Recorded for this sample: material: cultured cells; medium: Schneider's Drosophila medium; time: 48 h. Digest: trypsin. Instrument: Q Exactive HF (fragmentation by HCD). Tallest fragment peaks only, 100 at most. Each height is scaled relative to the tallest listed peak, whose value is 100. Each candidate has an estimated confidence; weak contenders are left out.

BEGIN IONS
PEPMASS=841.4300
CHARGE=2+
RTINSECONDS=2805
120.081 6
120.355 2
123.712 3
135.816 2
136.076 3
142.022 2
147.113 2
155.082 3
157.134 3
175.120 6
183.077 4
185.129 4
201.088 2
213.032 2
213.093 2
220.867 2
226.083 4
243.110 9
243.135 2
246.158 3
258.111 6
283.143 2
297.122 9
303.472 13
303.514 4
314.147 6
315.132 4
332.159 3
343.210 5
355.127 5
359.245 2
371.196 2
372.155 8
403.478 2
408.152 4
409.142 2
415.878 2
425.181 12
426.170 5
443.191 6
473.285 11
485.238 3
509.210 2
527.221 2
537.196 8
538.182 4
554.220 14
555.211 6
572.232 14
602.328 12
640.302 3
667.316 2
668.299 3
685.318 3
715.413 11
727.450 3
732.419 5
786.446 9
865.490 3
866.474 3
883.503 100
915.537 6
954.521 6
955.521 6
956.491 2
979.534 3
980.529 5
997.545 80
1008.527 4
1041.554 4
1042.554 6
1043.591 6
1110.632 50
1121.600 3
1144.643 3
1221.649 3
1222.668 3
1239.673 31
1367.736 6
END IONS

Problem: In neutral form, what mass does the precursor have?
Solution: Multiplying (m/z − 1.00728) by 2 gives a neutral mass of 1680.845 Da.

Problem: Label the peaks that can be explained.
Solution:
- y1, 175.120
- y2, 246.158
- y3, 359.245
- y4, 473.285
- y5, 602.328
- y6, 715.413
- y7, 786.446
- y8, 883.503
- y9, 997.545
- y10, 1110.632
- y11, 1239.673
- y12, 1367.736
- b2, 201.088
- b3, 315.132
- b4, 443.191
- b5, 572.232
- b6, 685.318
- y8-H2O, 865.490
- y8-NH3, 866.474
- y9-H2O, 979.534
- y9-NH3, 980.529
- b2-H2O, 183.077
- b3-H2O, 297.122
- b4-H2O, 425.181
- b4-NH3, 426.170
- b5-H2O, 554.220
- b5-NH3, 555.211
- b6-H2O, 667.316
- b6-NH3, 668.299
- int(AL-CO), 157.134
- int(AL), 185.129
- int(NQ), 243.110
- int(EI), 243.135
- int(QE), 258.111
- int(NPA), 283.143
- int(ANQ), 314.147
- int(QEI), 371.196
- int(NQE), 372.155
- int(NQEI), 485.238

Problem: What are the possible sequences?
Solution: EANQEINPALENLAR, probability 99%